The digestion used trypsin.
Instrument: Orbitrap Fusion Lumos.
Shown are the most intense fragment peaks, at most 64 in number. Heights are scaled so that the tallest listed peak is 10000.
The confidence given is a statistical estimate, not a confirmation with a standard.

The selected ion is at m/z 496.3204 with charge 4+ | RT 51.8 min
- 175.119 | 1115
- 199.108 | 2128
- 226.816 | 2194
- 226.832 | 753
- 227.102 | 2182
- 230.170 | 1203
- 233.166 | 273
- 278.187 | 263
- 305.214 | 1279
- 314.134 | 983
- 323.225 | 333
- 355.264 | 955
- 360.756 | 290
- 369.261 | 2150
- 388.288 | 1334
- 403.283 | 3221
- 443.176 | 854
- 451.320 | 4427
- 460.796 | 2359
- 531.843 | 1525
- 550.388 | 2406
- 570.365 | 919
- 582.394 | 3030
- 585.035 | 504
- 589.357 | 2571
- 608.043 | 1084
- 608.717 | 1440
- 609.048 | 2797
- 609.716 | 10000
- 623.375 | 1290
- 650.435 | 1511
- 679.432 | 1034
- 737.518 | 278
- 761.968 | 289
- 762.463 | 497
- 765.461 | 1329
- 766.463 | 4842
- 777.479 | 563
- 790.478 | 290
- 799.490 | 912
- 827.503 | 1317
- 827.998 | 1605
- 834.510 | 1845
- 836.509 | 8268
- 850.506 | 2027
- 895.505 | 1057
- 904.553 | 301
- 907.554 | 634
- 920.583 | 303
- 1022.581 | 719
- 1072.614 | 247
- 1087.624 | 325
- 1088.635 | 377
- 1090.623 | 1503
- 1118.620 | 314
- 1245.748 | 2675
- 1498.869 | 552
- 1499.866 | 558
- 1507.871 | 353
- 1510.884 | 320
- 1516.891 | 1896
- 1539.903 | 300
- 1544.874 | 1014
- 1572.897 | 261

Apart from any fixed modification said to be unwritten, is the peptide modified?
Reportable modification: yes; a TMTpro tag on the N-terminus, a TMTpro tag on K1 and a TMTpro tag on K7.

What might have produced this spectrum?
(tmtpro)-K(tmtpro)PLDDVK(tmtpro)VR 99%

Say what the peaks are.
403.283 is y(4)++, 1245.748 is y(8), 589.357 is b(5)++, 460.796 is y(5)++, 369.261 is b(1)++, 531.843 is b(4)++, 623.375 is y(8)++, 305.214 is whole tag, 175.119 is y(1), 570.365 is b(7)+++, 920.583 is y(5), 737.518 is b(1)

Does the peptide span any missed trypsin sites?
Yes: after K7 (1 in all).

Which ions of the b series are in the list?
b1, b4, b5 and b7.

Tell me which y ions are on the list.
y1, y4, y5 and y8.